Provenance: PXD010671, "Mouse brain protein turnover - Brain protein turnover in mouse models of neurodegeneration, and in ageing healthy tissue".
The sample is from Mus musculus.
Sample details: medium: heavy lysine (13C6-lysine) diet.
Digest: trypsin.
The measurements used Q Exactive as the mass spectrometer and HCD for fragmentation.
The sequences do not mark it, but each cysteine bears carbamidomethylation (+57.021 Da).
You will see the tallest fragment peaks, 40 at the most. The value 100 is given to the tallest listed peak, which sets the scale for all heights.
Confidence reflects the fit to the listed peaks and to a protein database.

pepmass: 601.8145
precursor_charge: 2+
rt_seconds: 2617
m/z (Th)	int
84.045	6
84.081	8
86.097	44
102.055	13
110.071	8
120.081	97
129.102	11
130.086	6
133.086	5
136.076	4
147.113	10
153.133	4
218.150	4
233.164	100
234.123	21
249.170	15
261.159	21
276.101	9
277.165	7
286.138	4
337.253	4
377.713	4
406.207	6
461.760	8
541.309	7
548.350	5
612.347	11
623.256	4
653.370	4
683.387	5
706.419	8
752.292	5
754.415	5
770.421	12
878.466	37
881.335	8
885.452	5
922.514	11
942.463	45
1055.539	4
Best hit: FLGDSAAGM[Oxidation]AIK[Label:13C(6)]
Estimated confidence: firm, 99%
Modified residues: oxidation on M9 and a heavy SILAC label on K12
Precursor error: +3.0 ppm
Explained intensity: 70%
Bonds covered: 8 of 11
Species: Mus musculus
Measured neutral mass: 1201.614 Da
Ion assignments: 153.133 = y1, 337.253 = y3, 541.309 = y5, 612.347 = y6, 683.387 = y7, 770.421 = y8, 942.463 = y10, 1055.539 = y11, 261.159 = b2, 548.350 = y6-CH4SO, 706.419 = y8-CH4SO, 878.466 = y10-CH4SO, 233.164 = a2, 276.101 = internal-AGM[Oxidation], 286.138 = internal-LGD, 86.097 = imm. L/I, 120.081 = imm. F